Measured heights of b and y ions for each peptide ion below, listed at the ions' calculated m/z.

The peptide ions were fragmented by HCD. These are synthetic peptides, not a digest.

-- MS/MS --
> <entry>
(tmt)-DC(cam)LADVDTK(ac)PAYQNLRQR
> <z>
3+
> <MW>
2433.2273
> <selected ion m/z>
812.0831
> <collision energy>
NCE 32
M/Z & Relative intensity & Ion \\
175.119 & 160 & y1+ \\
230.143 & 20 & y3++ \\
303.178 & 50 & y2+ \\
343.706 & 20 & y5++ \\
345.197 & 150 & b1+ \\
489.267 & 30 & y7++ \\
505.228 & 50 & b2+ \\
573.312 & 210 & y9++ \\
618.312 & 70 & b3+ \\
658.365 & 70 & y10++ \\
686.406 & 30 & y5+ \\
689.349 & 70 & b4+ \\
708.889 & 1000 & y11++ \\
766.402 & 40 & y12++ \\
804.376 & 450 & b5+ \\
815.937 & 590 & y13++ \\
873.450 & 50 & y14++ \\
903.444 & 70 & b6+ \\
908.969 & 40 & y15++ \\
965.511 & 30 & y16++ \\
977.528 & 20 & y7+ \\
1018.471 & 360 & b7+ \\
1045.526 & 90 & y17++ \\
1066.536 & 30 & b16++ \\
1119.519 & 70 & b8+ \\
1130.565 & 90 & b17++ \\
1145.617 & 100 & y9+ \\
1289.625 & 70 & b9+ \\

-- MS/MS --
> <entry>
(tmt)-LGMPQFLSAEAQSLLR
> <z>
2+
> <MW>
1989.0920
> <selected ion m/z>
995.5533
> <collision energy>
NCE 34
M/Z & Relative intensity & Ion \\
175.119 & 220 & y1+ \\
343.254 & 430 & b1+ \\
400.276 & 430 & b2+ \\
401.287 & 60 & y3+ \\
531.316 & 1000 & b3+ \\
687.415 & 190 & y6+ \\
730.399 & 100 & y13++ \\
756.428 & 170 & b5+ \\
887.495 & 90 & y8+ \\
903.496 & 120 & b6+ \\
974.527 & 240 & y9+ \\
1016.580 & 150 & b7+ \\
1087.611 & 90 & y10+ \\
1103.612 & 100 & b8+ \\
1174.649 & 90 & b9+ \\
1234.679 & 150 & y11+ \\
1303.692 & 160 & b10+ \\
1459.790 & 830 & y13+ \\
1502.787 & 70 & b12+ \\
1590.831 & 70 & y14+ \\
1647.852 & 200 & y15+ \\

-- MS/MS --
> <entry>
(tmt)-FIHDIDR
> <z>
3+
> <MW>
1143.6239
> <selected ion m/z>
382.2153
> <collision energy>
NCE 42
M/Z & Relative intensity & Ion \\
175.119 & 570 & y1+ \\
290.146 & 100 & y2+ \\
314.194 & 20 & b3++ \\
328.162 & 40 & y5++ \\
371.708 & 20 & b4++ \\
377.239 & 1000 & b1+ \\
403.230 & 220 & y3+ \\
490.323 & 230 & b2+ \\
518.257 & 190 & y4+ \\
655.316 & 30 & y5+ \\

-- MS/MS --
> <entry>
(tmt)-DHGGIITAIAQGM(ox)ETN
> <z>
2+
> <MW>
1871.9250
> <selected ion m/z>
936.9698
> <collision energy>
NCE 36
M/Z & Relative intensity & Ion \\
133.061 & 263 & y1+ \\
234.108 & 211 & y2+ \\
345.197 & 342 & b1+ \\
363.151 & 79 & y3+ \\
482.256 & 368 & b2+ \\
497.780 & 829 & b8++ \\
510.186 & 66 & y4+ \\
539.278 & 197 & b3+ \\
554.322 & 263 & b9++ \\
567.208 & 53 & y5+ \\
589.840 & 184 & b10++ \\
596.299 & 474 & b4+ \\
653.869 & 53 & b11++ \\
682.380 & 250 & b12++ \\
695.266 & 39 & y6+ \\
709.383 & 1000 & b5+ \\
766.304 & 39 & y7+ \\
822.467 & 645 & b6+ \\
923.515 & 290 & b7+ \\
994.552 & 750 & b8+ \\
1107.636 & 513 & b9+ \\
1178.673 & 237 & b10+ \\
1306.732 & 79 & b11+ \\
1363.753 & 26 & b12+ \\

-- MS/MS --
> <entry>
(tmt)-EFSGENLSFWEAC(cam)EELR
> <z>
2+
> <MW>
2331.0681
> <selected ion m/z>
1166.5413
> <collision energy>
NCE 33
M/Z & Relative intensity & Ion \\
175.119 & 470 & y1+ \\
288.203 & 580 & y2+ \\
359.213 & 1000 & b1+ \\
417.246 & 160 & y3+ \\
506.281 & 510 & b2+ \\
546.288 & 100 & y4+ \\
593.313 & 380 & b3+ \\
650.335 & 170 & b4+ \\
706.319 & 120 & y5+ \\
777.356 & 640 & y6+ \\
779.377 & 440 & b5+ \\
893.420 & 460 & b6+ \\
906.399 & 230 & y7+ \\
1006.504 & 490 & b7+ \\
1092.478 & 280 & y8+ \\
1093.536 & 370 & b8+ \\
1239.546 & 200 & y9+ \\
1240.605 & 300 & b9+ \\
1326.578 & 330 & y10+ \\
1426.684 & 110 & b10+ \\
1439.662 & 130 & y11+ \\
1553.705 & 140 & y12+ \\
1555.727 & 100 & b11+ \\
1739.769 & 90 & y14+ \\
1826.801 & 70 & y15+ \\